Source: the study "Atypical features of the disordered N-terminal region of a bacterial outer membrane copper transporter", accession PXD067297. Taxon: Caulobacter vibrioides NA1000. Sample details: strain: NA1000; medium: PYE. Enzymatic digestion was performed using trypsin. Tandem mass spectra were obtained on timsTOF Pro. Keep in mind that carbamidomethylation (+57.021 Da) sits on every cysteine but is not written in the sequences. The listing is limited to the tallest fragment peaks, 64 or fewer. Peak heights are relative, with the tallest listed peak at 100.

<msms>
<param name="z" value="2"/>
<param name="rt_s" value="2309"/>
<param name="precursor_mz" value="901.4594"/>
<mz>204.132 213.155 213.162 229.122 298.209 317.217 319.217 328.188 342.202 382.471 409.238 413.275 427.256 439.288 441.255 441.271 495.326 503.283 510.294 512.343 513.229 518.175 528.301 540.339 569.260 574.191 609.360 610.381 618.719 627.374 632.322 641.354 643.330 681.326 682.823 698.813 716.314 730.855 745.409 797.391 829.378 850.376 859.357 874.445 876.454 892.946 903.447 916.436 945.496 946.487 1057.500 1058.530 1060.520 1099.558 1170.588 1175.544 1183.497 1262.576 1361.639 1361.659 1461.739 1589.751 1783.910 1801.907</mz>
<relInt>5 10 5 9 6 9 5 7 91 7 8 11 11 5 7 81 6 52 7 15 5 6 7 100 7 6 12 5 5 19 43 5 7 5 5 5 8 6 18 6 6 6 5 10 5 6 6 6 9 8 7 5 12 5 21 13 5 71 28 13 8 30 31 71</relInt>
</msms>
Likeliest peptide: VIEVVSDDAELEGEIGK (confident, 99%)
Mods: none; Formula: C77H128N18O31; Calculated mass: 1800.8993 Da; Share of listed intensity explained: 74%; Backbone bonds with an ion: 13 of 16; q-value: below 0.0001; Source protein: Transcription termination/antitermination protein NusA (nusA, A0A0H3C3M7); Position in protein: 68-84; Observed mass: 1800.904 Da; Stretches of unproven order: V1-I2, G13-E14, G16-K17
Peak identities:
204.132,y2+
317.217,y3+
503.283,y5+
632.322,y6+
745.409,y7+
874.445,y8+
945.496,y9+
1060.520,y10+
1175.544,y11+
1262.576,y12+
1361.639,y13+
681.326,y13++
730.855,y14++
1589.751,y15+
213.162,b2+
342.202,b3+
441.271,b4+
540.339,b5+
627.374,b6+
1057.500,b10+
1170.588,b11+
609.360,b6-H2O+
413.275,a4+
512.343,a5+
892.946,p-NH3++
1801.907,p+
328.188,internal EVV